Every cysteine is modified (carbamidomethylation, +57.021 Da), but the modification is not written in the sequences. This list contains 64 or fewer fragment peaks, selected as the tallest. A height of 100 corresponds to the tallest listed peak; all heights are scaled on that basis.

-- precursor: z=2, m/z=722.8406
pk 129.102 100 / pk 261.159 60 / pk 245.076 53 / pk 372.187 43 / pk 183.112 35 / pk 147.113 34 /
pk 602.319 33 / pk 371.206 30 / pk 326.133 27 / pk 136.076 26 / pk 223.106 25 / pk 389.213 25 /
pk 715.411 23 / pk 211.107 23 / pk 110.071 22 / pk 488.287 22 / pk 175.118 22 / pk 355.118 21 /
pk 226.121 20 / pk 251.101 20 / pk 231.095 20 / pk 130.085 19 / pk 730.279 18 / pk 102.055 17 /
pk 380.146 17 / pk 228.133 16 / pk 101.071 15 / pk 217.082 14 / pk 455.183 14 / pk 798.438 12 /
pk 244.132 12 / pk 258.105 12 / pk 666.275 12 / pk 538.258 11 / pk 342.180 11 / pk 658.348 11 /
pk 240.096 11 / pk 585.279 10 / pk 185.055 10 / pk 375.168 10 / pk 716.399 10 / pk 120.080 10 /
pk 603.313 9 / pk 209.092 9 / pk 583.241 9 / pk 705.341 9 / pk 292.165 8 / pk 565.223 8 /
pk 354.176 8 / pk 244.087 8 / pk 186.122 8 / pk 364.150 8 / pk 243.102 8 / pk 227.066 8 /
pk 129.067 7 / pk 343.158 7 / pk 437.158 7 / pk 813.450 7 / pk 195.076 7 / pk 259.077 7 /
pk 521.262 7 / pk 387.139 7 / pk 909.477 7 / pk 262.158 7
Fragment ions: 147.113 -> y1 +K | 261.159 -> y2 +N | 389.213 -> y3 +Q | 488.287 -> y4 +V | 602.319 -> y5 +N | 715.411 -> y6 +L | 211.107 -> b2 +[Glu->pyro-Glu]-EV | 326.133 -> b3 +D | 455.183 -> b4 +E | 583.241 -> b5 +Q | 730.279 -> b6 +M[Oxidation] | 129.102 -> y1-H2O | 130.085 -> y1-NH3 | 244.132 -> y2-NH3 | 371.206 -> y3-H2O | 372.187 -> y3-NH3 | 565.223 -> b5-H2O | 666.275 -> b6-CH4SO | 183.112 -> a2 | 342.180 -> int. NVQ | 375.168 -> int. M[Oxidation]LN | 101.071 -> Q immonium | 102.055 -> E immonium
Possible sequences:
1) [Glu->pyro-Glu]-EVDEQM[Oxidation]LNVQNK, likely, 75%

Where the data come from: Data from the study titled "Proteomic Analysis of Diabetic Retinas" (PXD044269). Organism(s): Mus musculus. Sample conditions: strain: C57BL/6J; material: retina; extract: global proteome (no glycan enrichment). Proteins were cut into peptides with trypsin. Instrument and fragmentation method: LTQ Orbitrap Velos, HCD.